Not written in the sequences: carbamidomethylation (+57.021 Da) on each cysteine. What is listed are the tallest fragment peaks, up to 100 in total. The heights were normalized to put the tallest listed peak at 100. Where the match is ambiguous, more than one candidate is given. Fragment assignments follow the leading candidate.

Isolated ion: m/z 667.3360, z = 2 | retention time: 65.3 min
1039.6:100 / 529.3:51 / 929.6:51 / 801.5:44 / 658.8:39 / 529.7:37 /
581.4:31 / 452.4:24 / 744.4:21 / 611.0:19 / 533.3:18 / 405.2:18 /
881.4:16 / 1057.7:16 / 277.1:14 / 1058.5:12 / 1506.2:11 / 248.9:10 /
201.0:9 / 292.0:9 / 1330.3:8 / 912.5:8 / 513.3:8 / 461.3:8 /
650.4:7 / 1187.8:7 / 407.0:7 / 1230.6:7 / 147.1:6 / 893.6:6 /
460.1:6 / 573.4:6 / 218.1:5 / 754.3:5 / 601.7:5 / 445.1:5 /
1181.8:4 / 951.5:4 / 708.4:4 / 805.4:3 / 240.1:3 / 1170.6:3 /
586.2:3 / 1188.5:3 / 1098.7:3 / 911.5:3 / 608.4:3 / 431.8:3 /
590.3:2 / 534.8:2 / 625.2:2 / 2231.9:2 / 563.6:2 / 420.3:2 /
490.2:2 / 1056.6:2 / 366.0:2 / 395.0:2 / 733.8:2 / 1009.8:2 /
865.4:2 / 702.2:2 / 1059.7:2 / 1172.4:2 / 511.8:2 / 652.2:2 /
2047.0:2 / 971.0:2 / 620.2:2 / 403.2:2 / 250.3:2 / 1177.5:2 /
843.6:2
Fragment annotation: 147.1 is y1, 218.1 is y2, 452.4 is y4, 581.4 is y5, 744.4 is y6, 801.5 is y7, 929.6 is y8, 1057.7 is y9, 529.3 is y9++, 611.0 is y10++, 277.1 is b2, 405.2 is b3, 533.3 is b4, 590.3 is b5, 1187.8 is b10, 911.5 is y8-H2O, 912.5 is y8-NH3, 1039.6 is y9-H2O, 573.4 is b5-NH3, 865.4 is b7-NH3, 951.5 is b8-H2O, 1098.7 is b9-H2O, 1170.6 is b10-NH3, 658.8 is parent-H2O++, 1058.5 is y9 iso1
Interpretation: IYQQGYESFAK (firm)
Molecular formula: C62H88N14O19; Backbone bonds with an ion: 9 of 10; Source protein: Phasin family protein (dnl_32750, A0A975B8S2); Precursor neutral mass: 1332.657 Da

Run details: The analysed material came from Desulfonema limicola str. Jadebusen. Sample conditions: strain: Jadebusen; material: cells; extract: whole-cell urea/thiourea lysate, tryptic in-solution digest (shotgun). Proteolysis: trypsin. Source instrument: Bruker Daltonics amaZon series. Fragment m/z values are accurate only to about 0.5.